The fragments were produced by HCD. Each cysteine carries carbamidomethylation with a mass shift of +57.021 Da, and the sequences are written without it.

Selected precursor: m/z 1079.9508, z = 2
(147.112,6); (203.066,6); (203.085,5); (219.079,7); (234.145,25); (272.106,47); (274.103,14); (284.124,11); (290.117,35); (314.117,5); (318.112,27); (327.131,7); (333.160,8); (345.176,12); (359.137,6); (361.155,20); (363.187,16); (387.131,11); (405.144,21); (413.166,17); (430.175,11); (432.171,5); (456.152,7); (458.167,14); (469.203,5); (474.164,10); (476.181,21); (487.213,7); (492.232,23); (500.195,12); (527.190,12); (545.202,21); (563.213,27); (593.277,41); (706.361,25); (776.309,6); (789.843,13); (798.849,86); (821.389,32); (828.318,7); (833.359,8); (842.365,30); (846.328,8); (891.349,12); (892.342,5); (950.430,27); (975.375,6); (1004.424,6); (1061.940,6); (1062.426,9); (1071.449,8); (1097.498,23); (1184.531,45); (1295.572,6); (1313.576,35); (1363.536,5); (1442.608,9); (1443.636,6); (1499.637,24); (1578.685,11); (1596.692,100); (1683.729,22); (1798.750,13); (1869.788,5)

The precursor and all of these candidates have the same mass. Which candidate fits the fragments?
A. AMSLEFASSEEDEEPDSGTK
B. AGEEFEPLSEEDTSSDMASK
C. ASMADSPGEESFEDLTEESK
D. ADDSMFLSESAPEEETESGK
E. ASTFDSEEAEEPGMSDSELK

The peptide is ASMADSPGEESFEDLTEESK (C).

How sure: 0.99
Peak labels: 1596.69 (y14); 798.85 (y14++); 272.11 (b3-H2O); 1184.53 (y10); 593.28 (y5); 290.12 (b3); 1313.58 (y11); 821.39 (y7); 842.37 (y15++); 950.43 (y8); 563.21 (b6); 318.11 (internal-MAD); 706.36 (y6); 234.15 (y2); 1499.64 (y13); 1097.50 (y9); 492.23 (y4); 1683.73 (y15); 405.14 (internal-SMAD); 545.20 (b6-H2O); 476.18 (b5); 361.16 (b4); 413.17 (internal-PGEE); 363.19 (y3); 274.10 (internal-ADS); 458.17 (b5-H2O); 789.84 (y14-H2O++); 1798.75 (y16); 500.20 (internal-PGEES); 345.18 (y3-H2O); 284.12 (internal-PGE); 1578.69 (y14-H2O); 1442.61 (y12); 846.33 (b9); 333.16 (a4); 833.36 (y15-H2O++); 219.08 (internal-SM); 828.32 (b9-H2O); 1295.57 (y11-H2O); 203.07 (internal-DS); 147.11 (y1); 975.38 (b10); 203.09 (internal-MA); 1869.79 (y17)